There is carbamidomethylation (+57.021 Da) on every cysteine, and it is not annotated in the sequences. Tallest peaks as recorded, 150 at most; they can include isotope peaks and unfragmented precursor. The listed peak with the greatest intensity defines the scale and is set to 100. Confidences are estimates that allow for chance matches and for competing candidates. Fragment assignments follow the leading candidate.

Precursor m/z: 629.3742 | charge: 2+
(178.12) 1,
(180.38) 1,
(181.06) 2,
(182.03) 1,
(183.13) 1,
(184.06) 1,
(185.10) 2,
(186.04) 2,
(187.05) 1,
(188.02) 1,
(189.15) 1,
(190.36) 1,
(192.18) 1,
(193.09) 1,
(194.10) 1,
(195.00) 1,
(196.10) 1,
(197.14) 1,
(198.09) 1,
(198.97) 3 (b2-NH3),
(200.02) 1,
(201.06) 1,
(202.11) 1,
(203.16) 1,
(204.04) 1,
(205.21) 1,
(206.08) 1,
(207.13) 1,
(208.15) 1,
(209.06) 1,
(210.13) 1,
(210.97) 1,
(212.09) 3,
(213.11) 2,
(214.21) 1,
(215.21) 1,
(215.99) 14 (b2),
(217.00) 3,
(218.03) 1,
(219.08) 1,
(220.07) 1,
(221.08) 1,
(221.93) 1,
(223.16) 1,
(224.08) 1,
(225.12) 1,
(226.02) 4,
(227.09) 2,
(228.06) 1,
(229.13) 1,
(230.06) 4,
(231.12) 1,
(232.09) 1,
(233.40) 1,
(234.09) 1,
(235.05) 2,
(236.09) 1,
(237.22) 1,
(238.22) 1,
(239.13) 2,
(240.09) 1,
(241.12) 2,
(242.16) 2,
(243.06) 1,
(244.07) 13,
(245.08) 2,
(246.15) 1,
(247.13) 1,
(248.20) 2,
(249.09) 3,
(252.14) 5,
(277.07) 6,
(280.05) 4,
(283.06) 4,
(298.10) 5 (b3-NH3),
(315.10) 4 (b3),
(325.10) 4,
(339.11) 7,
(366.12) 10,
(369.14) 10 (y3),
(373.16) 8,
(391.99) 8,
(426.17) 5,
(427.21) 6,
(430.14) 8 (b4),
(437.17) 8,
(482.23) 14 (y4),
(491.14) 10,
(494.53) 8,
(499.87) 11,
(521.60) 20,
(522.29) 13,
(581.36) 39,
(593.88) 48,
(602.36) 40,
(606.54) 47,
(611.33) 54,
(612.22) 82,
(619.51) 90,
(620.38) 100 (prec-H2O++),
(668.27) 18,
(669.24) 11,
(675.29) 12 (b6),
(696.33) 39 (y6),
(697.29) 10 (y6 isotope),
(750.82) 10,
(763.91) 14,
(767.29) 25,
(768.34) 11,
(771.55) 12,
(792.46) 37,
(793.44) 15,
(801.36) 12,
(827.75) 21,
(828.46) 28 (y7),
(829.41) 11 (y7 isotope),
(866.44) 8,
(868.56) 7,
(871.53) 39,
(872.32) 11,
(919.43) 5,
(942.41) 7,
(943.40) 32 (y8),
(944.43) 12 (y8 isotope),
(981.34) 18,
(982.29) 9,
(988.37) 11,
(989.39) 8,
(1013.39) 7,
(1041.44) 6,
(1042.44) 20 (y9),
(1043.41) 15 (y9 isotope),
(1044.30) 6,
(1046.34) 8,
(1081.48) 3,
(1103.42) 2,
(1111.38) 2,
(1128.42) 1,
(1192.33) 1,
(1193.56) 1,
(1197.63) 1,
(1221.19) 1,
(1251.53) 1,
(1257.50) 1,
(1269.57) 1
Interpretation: SQVDK(+4)LTLTSR(+6)
Reliability: 0.99
Next best: none
Precursor error: +0.4 ppm; Intensity explained: 26%; Backbone bonds with an ion: 7 of 10; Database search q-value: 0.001; Species: Homo sapiens; Precursor neutral mass: 1256.734 Da; Stretches of unproven order: S1-Q2, T9-R11

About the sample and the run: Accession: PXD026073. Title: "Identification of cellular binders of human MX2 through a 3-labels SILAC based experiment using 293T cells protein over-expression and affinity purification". Species of origin: Homo sapiens. The study searches for cellular proteins that bind the interferon-induced antiviral protein MX2 in human 293T cells. Tagged MX2, MX1, the MX2 R11-13A mutant, GFP or GFP fused to the MX2 amino-terminal domain, or empty vector were over-expressed in cells labelled by 3-plex SILAC, affinity purified, pooled and compared by binding protein ratios. Conditions of this sample: strain: 293T; material: cell lysate; extract: streptavidin affinity purification. The protease used was trypsin. MS/MS acquired on LTQ Orbitrap Velos. Low-resolution MS/MS; allow 0.5 m/z on fragment masses.